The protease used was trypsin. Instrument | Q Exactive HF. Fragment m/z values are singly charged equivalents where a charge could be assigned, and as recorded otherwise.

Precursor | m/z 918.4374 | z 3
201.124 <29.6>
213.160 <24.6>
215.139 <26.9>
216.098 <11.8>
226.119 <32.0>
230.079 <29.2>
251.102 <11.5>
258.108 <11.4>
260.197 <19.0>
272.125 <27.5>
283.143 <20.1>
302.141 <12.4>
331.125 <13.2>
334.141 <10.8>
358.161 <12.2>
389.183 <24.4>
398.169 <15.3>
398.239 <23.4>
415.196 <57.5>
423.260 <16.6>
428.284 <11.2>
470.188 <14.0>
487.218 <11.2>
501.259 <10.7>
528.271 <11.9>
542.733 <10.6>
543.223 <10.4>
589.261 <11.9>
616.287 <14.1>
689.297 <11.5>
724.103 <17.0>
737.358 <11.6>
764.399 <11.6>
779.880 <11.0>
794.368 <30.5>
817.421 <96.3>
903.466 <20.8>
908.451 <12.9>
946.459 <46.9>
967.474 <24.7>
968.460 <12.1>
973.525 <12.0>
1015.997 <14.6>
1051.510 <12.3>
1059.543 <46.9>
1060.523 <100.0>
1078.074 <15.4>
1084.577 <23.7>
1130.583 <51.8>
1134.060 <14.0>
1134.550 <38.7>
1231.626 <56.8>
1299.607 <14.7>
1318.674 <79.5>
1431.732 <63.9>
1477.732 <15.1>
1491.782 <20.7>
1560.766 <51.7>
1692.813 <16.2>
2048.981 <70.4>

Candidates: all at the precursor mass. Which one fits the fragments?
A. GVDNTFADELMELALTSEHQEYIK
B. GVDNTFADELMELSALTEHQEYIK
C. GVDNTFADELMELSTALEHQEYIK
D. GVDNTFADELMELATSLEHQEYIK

C. b and y ions matched to peaks: 14 for A, 14 for B, 16 for C and 14 for D.

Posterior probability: 99%
Explained peaks: 201.12 int. LS, 216.10 int. NT, 230.08 int. DN, 258.11 int. QE, 260.20 y2, 272.13 b3, 331.13 int. DNT, 334.14 int. FAD, 358.16 int. DEL, 423.26 y3, 470.19 b5-NH3, 487.22 b5, 817.42 y6, 946.46 y7, 967.47 y16²⁺, 1016.00 y17-H2O²⁺, 1051.51 y18-H2O²⁺, 1059.54 y8, 1060.52 y18²⁺, 1130.58 y9, 1134.06 y19²⁺, 1231.63 y10, 1318.67 y11, 1431.73 y12, 1560.77 y13, 2048.98 y17